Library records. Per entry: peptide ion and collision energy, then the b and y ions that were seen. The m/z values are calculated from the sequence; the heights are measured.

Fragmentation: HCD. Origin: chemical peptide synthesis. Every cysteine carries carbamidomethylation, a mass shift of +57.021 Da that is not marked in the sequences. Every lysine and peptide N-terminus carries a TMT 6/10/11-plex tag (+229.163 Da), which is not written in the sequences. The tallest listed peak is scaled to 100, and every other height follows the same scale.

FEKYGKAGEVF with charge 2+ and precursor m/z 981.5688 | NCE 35
1585.899 : 2 = y(10)
1456.856 : 4 = y(9)
1099.599 : 10 = y(8)
1083.624 : 5 = b(5)
1026.602 : 10 = b(4)
936.535 : 15 = y(7)
899.029 : 25 = b(10)(2+)
879.514 : 6 = y(6)
863.539 : 17 = b(3)
849.495 : 100 = b(9)(2+)
793.453 : 4 = y(10)(2+)
784.974 : 19 = b(8)(2+)
756.463 : 19 = b(7)(2+)
728.932 : 9 = y(9)(2+)
720.945 : 29 = b(6)(2+)
506.281 : 16 = b(2)
377.239 : 14 = b(1)

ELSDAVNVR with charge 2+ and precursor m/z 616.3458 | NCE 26
1057.573 : 16 = b(8)
958.504 : 27 = b(7)
873.479 : 22 = y(8)
844.461 : 23 = b(6)
760.395 : 13 = y(7)
745.393 : 25 = b(5)
674.356 : 100 = b(4)
673.363 : 8 = y(6)
559.329 : 22 = b(3)
558.336 : 100 = y(5)
487.299 : 2 = y(4)
472.297 : 9 = b(2)
388.230 : 2 = y(3)
359.213 : 20 = b(1)
274.187 : 4 = y(2)
175.119 : 28 = y(1)

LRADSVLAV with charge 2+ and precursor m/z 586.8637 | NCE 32
1055.641 : 4 = b(8)
984.604 : 12 = b(7)
871.520 : 10 = b(6)
772.451 : 2 = b(5)
685.419 : 3 = b(4)
528.324 : 100 = b(8)(2+)
492.806 : 94 = b(7)(2+)
436.264 : 23 = b(6)(2+)
386.729 : 11 = b(5)(2+)
343.213 : 32 = b(4)(2+)
302.207 : 3 = y(3)
189.123 : 23 = y(2)
118.086 : 7 = y(1)

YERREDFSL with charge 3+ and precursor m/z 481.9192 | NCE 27
656.828 : 14 = b(8)(2+)
613.312 : 7 = b(7)(2+)
539.778 : 100 = b(6)(2+)
522.276 : 36 = b(2)
461.741 : 79 = y(7)(2+)
417.743 : 21 = b(4)(2+)
366.202 : 14 = y(3)
219.134 : 36 = y(2)
132.102 : 36 = y(1)

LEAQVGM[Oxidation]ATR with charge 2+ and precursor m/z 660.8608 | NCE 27
1146.603 : 44 = b(9)
1045.555 : 25 = b(8)
978.467 : 75 = y(9)
974.518 : 27 = b(7)
849.425 : 60 = y(8)
827.482 : 38 = b(6)
778.388 : 18 = y(7)
770.461 : 79 = b(5)
671.393 : 76 = b(4)
551.261 : 23 = y(5)
543.334 : 31 = b(3)
472.297 : 91 = b(2)
347.204 : 21 = y(3)
343.254 : 88 = b(1)
276.167 : 13 = y(2)
175.119 : 100 = y(1)

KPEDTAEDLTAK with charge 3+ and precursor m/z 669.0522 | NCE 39
1418.721 : 9 = y(11)
1344.705 : 5 = b(8)
1192.626 : 3 = y(9)
1100.635 : 2 = b(6)
1077.599 : 9 = y(8)
1029.598 : 3 = b(5)
976.551 : 5 = y(7)
928.550 : 5 = b(4)
905.514 : 9 = y(6)
779.922 : 6 = b(10)(2+)
776.472 : 16 = y(5)
729.398 : 9 = b(9)(2+)
672.856 : 100 = b(8)(2+)
661.445 : 29 = y(4)
615.343 : 17 = b(7)(2+)
587.428 : 25 = b(1)
550.821 : 17 = b(6)(2+)
548.361 : 45 = y(3)
515.303 : 19 = b(5)(2+)
464.779 : 77 = b(4)(2+)
447.313 : 36 = y(2)
407.265 : 13 = b(3)(2+)
376.276 : 31 = y(1)
294.218 : 17 = b(1)(2+)

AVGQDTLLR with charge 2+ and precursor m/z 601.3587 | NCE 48
914.514 : 2 = b(7)
901.510 : 3 = y(8)
802.442 : 8 = y(7)
801.430 : 12 = b(6)
700.383 : 48 = b(5)
617.362 : 2 = y(5)
585.356 : 15 = b(4)
502.335 : 43 = y(4)
457.297 : 22 = b(3)
401.287 : 12 = y(3)
400.276 : 38 = b(2)
301.207 : 67 = b(1)
288.203 : 12 = y(2)
175.119 : 100 = y(1)